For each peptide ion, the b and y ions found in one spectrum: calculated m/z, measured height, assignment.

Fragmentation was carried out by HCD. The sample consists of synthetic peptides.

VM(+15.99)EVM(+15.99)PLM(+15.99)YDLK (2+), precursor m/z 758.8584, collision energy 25
> 147.113 8 [y1]
> 247.111 43 [b2]
> 260.197 11 [y2]
> 375.224 8 [y3]
> 376.154 54 [b3]
> 475.222 43 [b4]
> 521.751 5 [y8(2+)]
> 538.287 14 [y4]
> 622.258 41 [b5]
> 685.323 11 [y5]
> 709.324 24 [y11(2+)]
> 832.394 5 [b7]
> 895.459 100 [y7]
> 979.430 8 [b8]
> 1042.495 70 [y8]
> 1141.563 24 [y9]
> 1270.606 54 [y10]

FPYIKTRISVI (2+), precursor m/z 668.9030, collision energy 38
> 132.102 12 [y1]
> 245.128 36 [b2]
> 408.192 17 [b3]
> 546.842 7 [y9(2+)]
> 587.388 11 [y5]
> 595.369 22 [y10(2+)]
> 688.435 43 [y6]
> 816.530 100 [y7]
> 929.614 86 [y8]
> 1092.678 78 [y9]
> 1189.730 8 [y10]

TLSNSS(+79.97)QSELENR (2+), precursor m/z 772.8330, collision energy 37
> 175.119 63 [y1]
> 215.139 66 [b2]
> 289.162 79 [y2]
> 302.171 9 [b3]
> 418.204 49 [y3]
> 531.289 76 [y4]
> 660.331 44 [y5]
> 747.363 100 [y6]
> 875.422 41 [y7]

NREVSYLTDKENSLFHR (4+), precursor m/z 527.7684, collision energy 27
> 175.119 9 [y1]
> 230.127 5 [y3(2+)]
> 286.669 2 [y4(2+)]
> 293.651 4 [b5(2+)]
> 312.178 10 [y2]
> 330.185 2 [y5(2+)]
> 375.182 2 [b6(2+)]
> 400.194 7 [b3]
> 416.211 6 [y10(3+)]
> 431.725 2 [b7(2+)]
> 451.728 2 [y7(2+)]
> 453.905 11 [y11(3+)]
> 459.246 40 [y3]
> 482.248 3 [b8(2+)]
> 499.262 18 [b4]
> 508.260 7 [y12(3+)]
> 512.914 2 [b13(3+)]
> 515.775 11 [y8(2+)]
> 572.330 4 [y4]
> 573.289 16 [y9(2+)]
> 586.294 36 [b5]
> 623.812 100 [y10(2+)]
> 659.362 5 [y5]
> 668.331 3 [b11(2+)]
> 680.354 48 [y11(2+)]
> 725.352 11 [b12(2+)]
> 749.358 48 [b6]
> 761.886 16 [y12(2+)]
> 768.868 14 [b13(2+)]
> 773.405 3 [y6]
> 805.402 7 [y13(2+)]
> 825.410 3 [b14(2+)]
> 862.442 10 [b7]
> 902.448 6 [y7]
> 1078.516 2 [b9]

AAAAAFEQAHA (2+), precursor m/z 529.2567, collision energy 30
> 143.081 86 [b2]
> 214.119 100 [b3]
> 227.114 36 [y2]
> 285.156 50 [b4]
> 298.151 15 [y3]
> 351.664 11 [y6(2+)]
> 356.193 14 [b5]
> 387.182 9 [y7(2+)]
> 422.701 5 [y8(2+)]
> 426.210 16 [y4]
> 458.220 10 [y9(2+)]
> 555.252 35 [y5]
> 702.321 78 [y6]
> 773.358 85 [y7]
> 844.395 54 [y8]
> 915.432 41 [y9]
> 986.469 2 [y10]

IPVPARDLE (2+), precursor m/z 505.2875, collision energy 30
> 148.060 1 [y1]
> 211.144 22 [b2]
> 310.213 8 [b3]
> 350.685 22 [y6(2+)]
> 375.219 1 [b7(2+)]
> 400.219 3 [y7(2+)]
> 448.745 21 [y8(2+)]
> 603.310 2 [y5]
> 700.362 100 [y6]
> 799.431 18 [y7]
> 896.484 17 [y8]

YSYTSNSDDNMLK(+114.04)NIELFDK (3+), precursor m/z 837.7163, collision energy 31
> 147.113 25 [y1]
> 251.103 73 [b2]
> 262.140 55 [y2]
> 409.208 70 [y3]
> 414.166 6 [b3]
> 515.214 13 [b4]
> 522.292 56 [y4]
> 560.803 16 [y8(2+)]
> 602.246 2 [b5]
> 617.346 14 [y9(2+)]
> 651.335 68 [y5]
> 682.866 8 [y10(2+)]
> 739.887 6 [y11(2+)]
> 764.419 29 [y6]
> 797.401 7 [y12(2+)]
> 854.914 9 [y13(2+)]
> 878.462 100 [y7]
> 898.430 20 [y14(2+)]
> 955.452 14 [y15(2+)]
> 998.968 38 [y16(2+)]
> 1049.491 38 [y17(2+)]
> 1120.600 53 [y8]
> 1131.023 18 [y18(2+)]
> 1147.417 4 [b10]
> 1174.539 9 [y19(2+)]
> 1233.684 29 [y9]
> 1278.458 3 [b11]
> 1364.724 11 [y10]
> 1478.767 8 [y11]
> 1593.794 6 [y12]
> 1795.853 3 [y14]

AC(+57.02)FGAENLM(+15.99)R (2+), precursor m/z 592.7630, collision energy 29
> 175.119 9 [y1]
> 232.075 87 [b2]
> 322.154 7 [y2]
> 379.143 5 [b3]
> 435.238 5 [y3]
> 436.165 5 [b4]
> 477.229 13 [y8(2+)]
> 507.202 2 [b5]
> 549.281 16 [y4]
> 557.244 10 [y9(2+)]
> 678.324 28 [y5]
> 749.361 21 [y6]
> 806.383 88 [y7]
> 953.451 100 [y8]

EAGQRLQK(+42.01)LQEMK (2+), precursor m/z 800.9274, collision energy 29
> 147.113 48 [y1]
> 258.108 14 [b3]
> 278.153 93 [y2]
> 407.196 33 [y3]
> 477.262 34 [b8(2+)]
> 535.254 34 [y4]
> 597.833 17 [b10(2+)]
> 648.339 17 [y5]
> 655.352 14 [b6]
> 662.354 68 [b11(2+)]
> 736.406 58 [y12(2+)]
> 783.411 59 [b7]
> 818.444 16 [y6]
> 953.516 52 [b8]
> 1066.600 77 [b9]
> 1194.659 63 [b10]
> 1323.702 100 [b11]
> 1454.742 34 [b12]

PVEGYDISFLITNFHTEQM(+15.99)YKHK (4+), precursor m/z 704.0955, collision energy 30
> 147.113 6 [y1]
> 197.128 13 [b2]
> 284.172 22 [y2]
> 326.171 10 [b3]
> 383.193 4 [b4]
> 412.267 6 [y3]
> 546.256 9 [b5]
> 564.944 3 [y13(3+)]
> 575.330 3 [y4]
> 609.290 9 [y9(2+)]
> 661.283 71 [b6]
> 682.824 10 [y10(2+)]
> 722.365 3 [y5]
> 739.846 17 [y11(2+)]
> 774.367 17 [b7]
> 790.370 81 [y12(2+)]
> 846.912 100 [y13(2+)]
> 861.399 23 [b8]
> 903.454 51 [y14(2+)]
> 976.988 28 [y15(2+)]
> 979.467 8 [y7]
> 1008.467 13 [b9]
> 1020.504 28 [y16(2+)]
> 1080.514 9 [y8]
> 1121.551 5 [b10]
> 1217.573 8 [y9]

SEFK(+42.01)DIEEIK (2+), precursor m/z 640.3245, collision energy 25
> 147.113 15 [y1]
> 217.082 36 [b2]
> 260.197 10 [y2]
> 364.150 12 [b3]
> 389.239 10 [y3]
> 458.753 2 [y7(2+)]
> 518.282 11 [y4]
> 532.287 100 [y8(2+)]
> 534.256 11 [b4]
> 596.808 1 [y9(2+)]
> 631.366 10 [y5]
> 649.283 5 [b5]
> 746.393 44 [y6]
> 762.367 4 [b6]
> 891.409 3 [b7]
> 916.499 32 [y7]
> 1020.452 6 [b8]
> 1063.567 46 [y8]
> 1133.536 6 [b9]